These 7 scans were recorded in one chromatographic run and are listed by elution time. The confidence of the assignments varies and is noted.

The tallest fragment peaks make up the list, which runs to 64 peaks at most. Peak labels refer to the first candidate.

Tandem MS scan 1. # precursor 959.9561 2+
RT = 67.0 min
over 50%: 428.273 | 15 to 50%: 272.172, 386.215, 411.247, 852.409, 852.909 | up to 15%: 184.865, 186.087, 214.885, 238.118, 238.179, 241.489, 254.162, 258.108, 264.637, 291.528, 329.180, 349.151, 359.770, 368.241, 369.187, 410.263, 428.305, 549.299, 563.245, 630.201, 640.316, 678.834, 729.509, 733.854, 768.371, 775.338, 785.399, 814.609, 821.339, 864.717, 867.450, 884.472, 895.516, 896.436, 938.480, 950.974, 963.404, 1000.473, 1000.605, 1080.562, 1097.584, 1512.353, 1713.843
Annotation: 428.273 is y3 +PRR, 785.399 is y7, 884.472 is y8 +V, 1097.584 is y11 +AAA, 549.299 is y11²⁺, 852.409 is y16²⁺, 563.245 is b5, 821.339 is b7 +EE, 963.404 is b9 +AA, 410.263 is y3-H2O, 411.247 is y3-NH3, 640.316 is y6-NH3, 768.371 is y7-NH3, 867.450 is y8-NH3, 938.480 is y9-NH3, 1080.562 is y11-NH3, 733.854 is y14-NH3²⁺, 186.087 is internal-GQ, 254.162 is internal-PR, 258.108 is internal-QE, 349.151 is internal-YGQ, 369.187 is internal-DPR, 852.909 is y16²⁺ iso1
First choice: VDYGQEEAAAVQGGDPRR via the M+1 peak [good]
Theoretical neutral mass: 1916.8977 Da | Measured neutral mass: 1917.898 Da (M+1 peak) | Order taken from the database: V1-D2, Y3-Q5, Q12-D15, P16-R18

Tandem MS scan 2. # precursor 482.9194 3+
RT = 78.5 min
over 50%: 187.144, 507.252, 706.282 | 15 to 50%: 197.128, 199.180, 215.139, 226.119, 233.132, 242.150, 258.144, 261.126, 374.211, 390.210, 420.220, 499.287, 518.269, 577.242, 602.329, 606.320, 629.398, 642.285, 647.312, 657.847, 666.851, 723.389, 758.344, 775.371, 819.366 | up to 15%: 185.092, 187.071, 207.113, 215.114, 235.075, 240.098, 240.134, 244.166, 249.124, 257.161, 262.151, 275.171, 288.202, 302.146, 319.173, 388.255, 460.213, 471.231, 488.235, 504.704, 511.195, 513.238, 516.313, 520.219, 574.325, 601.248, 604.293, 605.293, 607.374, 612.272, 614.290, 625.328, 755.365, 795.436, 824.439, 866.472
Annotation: 262.151 is y2 +SR, 390.210 is y3 +Q, 518.269 is y4 +Q, 647.312 is y5 +E, 775.371 is y6 +Q, 261.126 is b2 +M(ox)I, 374.211 is b3 +L, 574.325 is b5 +LS, 758.344 is y6-NH3, 197.128 is b2-CH4SO, 233.132 is a2
First choice: M(ox)ILLSPQEQQSR via the M+1 peak [firm]
Theoretical neutral mass: 1444.7344 Da | Measured neutral mass: 1445.736 Da (M+1 peak) | Order taken from the database: M1-I2, L4-S5, S11-R12

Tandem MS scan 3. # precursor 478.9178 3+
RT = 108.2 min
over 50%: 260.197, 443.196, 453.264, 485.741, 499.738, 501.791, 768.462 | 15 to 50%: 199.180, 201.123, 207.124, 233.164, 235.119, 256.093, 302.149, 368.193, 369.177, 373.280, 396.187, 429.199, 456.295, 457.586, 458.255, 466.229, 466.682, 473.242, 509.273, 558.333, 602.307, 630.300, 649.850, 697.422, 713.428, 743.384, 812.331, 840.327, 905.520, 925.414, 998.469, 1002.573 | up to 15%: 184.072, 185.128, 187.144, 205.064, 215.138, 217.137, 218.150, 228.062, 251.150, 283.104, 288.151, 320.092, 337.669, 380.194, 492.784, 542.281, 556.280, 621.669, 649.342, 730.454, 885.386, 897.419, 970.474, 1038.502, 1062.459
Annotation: 260.197 is y2 +LK, 373.280 is y3 +L, 187.144 is y3²⁺, 697.422 is y7, 768.462 is y8 +A, 905.520 is y9 +H, 453.264 is y9²⁺, 1002.573 is y10 +P, 501.791 is y10²⁺, 558.333 is y11²⁺ +I, 205.064 is b2 +M(ox)G, 320.092 is b3 +D, 1062.459 is b11, 256.093 is b3-CH4SO, 369.177 is b4-CH4SO, 466.229 is b5-CH4SO, 885.386 is b10-CH4SO, 466.682 is b10-NH3²⁺, 998.469 is b11-CH4SO, 457.586 is precursor-CH4SO³⁺, 473.242 is precursor-NH3³⁺, 283.104 is internal-AN(-nh3)GG
First choice: M(ox)GDIPHAN(-nh3)GGLLLK [fair]
Measured neutral mass: 1433.732 Da

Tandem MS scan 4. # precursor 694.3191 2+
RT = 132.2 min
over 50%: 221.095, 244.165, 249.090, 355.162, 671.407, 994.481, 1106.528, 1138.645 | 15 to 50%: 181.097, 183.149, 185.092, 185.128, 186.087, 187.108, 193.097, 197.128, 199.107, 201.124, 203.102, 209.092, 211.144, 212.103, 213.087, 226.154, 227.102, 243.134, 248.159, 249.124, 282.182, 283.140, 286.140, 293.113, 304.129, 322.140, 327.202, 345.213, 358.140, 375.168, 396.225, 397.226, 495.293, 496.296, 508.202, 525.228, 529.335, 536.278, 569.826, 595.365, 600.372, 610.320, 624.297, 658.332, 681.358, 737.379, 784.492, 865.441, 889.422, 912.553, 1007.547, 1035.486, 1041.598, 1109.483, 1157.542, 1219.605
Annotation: 525.228 is y4, 624.297 is y5 +V, 737.379 is y6 +L, 865.441 is y7 +Q, 994.481 is y8 +E, 1157.542 is y9 +Y, 508.202 is y4-NH3, 213.087 is b2-H2O, 203.102 is a2
First choice: ETYEQLVQNEL with a sodium ion in place of a proton (+21.982 Da); the site is not settled [tentative]
Measured neutral mass: 1386.624 Da

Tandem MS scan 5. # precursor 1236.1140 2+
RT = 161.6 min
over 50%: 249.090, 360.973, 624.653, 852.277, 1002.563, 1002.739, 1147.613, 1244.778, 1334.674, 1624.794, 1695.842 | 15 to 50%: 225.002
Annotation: 1147.613 is y11, 1624.794 is y15, 1695.842 is y16 +A, 249.090 is b2 +M(ox)T
First choice: M(ox)TNWLIAYQGEPGAYSEIAALR via the M+1 peak [tentative] / MTNW(ox)LIAYQGEPGAYSEIAALR via the M+1 peak [speculative]
The doubt is over which residue is modified.
Measured neutral mass: 2470.213 Da (M+1 peak)

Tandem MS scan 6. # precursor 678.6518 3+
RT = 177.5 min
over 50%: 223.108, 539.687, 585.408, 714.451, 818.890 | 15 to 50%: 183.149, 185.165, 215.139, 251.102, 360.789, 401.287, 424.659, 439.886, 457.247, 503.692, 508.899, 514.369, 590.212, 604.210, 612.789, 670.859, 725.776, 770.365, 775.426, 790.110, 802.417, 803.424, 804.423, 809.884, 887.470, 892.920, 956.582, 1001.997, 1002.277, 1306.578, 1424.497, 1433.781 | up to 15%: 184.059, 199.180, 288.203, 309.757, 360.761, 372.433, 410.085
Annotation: 288.203 is y2 +IR, 401.287 is y3 +L, 514.369 is y4 +I, 585.408 is y5 +A, 714.451 is y6 +E, 956.582 is y8 +EL, 612.789 is y10²⁺ +D(ca)D, 770.365 is y13²⁺ +SID, 818.890 is y14²⁺ +P, 251.102 is b2 +SY, 809.884 is y14-H2O²⁺, 223.108 is a2
First choice: SYFPSIDDDELEAILIR + a calcium ion in place of two protons (+37.947 Da) (site open) [good]
Measured neutral mass: 2032.934 Da

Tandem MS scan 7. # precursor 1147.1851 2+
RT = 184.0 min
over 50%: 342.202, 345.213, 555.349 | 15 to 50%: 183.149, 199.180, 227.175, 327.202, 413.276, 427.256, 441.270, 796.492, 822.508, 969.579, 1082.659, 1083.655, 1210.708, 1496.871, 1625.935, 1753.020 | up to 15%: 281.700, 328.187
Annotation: 345.213 is y3 +PTK, 555.349 is y5 +PL, 822.508 is y8 +GPI, 969.579 is y9 +F, 1082.659 is y10 +I, 1496.871 is y14, 1753.020 is y16 +KQ, 227.175 is b2 +II, 342.202 is b3 +D, 441.270 is b4 +V, 796.492 is b7 +VKQ, 1210.708 is b11, 327.202 is y3-H2O, 328.187 is y3-NH3, 199.180 is a2, 413.276 is a4, 427.256 is internal-IDVV, 1083.655 is y10 iso1
First choice: IIDVVKQTEAIIFGPIPLPTK via the M+1 peak [firm]
Theoretical neutral mass: 2291.3505 Da | Measured neutral mass: 2292.356 Da (M+1 peak) | Order taken from the database: K6-Q7, T8-I11, G14-I16, P17-L18, P19-K21

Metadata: The material is from Chlorobaculum tepidum TLS. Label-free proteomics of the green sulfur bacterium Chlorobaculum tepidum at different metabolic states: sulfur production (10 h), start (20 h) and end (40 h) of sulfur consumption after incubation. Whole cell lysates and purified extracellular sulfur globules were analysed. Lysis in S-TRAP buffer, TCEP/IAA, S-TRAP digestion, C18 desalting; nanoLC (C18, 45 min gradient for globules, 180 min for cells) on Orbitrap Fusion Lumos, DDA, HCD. The proteins underwent trypsin digestion. Which fragmentation method? HCD.